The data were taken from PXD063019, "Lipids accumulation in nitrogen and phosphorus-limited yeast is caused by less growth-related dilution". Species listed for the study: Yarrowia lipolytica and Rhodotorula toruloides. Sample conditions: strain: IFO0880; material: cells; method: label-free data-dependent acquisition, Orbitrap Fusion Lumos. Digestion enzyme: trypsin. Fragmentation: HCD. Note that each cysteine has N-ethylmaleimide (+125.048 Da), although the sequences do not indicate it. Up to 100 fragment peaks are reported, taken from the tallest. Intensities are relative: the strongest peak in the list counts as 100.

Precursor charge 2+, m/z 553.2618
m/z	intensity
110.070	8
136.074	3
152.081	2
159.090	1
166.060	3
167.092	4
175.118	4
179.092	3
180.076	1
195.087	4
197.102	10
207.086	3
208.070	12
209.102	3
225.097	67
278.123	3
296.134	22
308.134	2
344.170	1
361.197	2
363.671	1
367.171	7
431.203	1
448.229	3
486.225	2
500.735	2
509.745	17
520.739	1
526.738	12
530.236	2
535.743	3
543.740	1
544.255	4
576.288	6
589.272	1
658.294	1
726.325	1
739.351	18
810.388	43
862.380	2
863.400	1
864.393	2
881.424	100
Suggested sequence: SHAAYQSWR
Assignment confidence: very high
Precursor mass error: -0.9 ppm | Explained intensity: 85% | Observed mass: 1104.509 Da | Order not shown by the fragments: none
Assigned peaks:
* 175.118 = y1
* 361.197 = y2
* 448.229 = y3
* 576.288 = y4
* 739.351 = y5
* 810.388 = y6
* 881.424 = y7
* 509.745 = y8^2+
* 225.097 = b2
* 296.134 = b3
* 367.171 = b4
* 530.236 = b5
* 658.294 = b6
* 344.170 = y2-NH3
* 431.203 = y3-NH3
* 864.393 = y7-NH3
* 500.735 = y8-H2O^2+
* 207.086 = b2-H2O
* 278.123 = b3-H2O
* 197.102 = a2
* 544.255 = p-H2O^2+
* 209.102 = int. HA
* 110.070 = immonium H
* 136.074 = immonium Y
* 159.090 = immonium W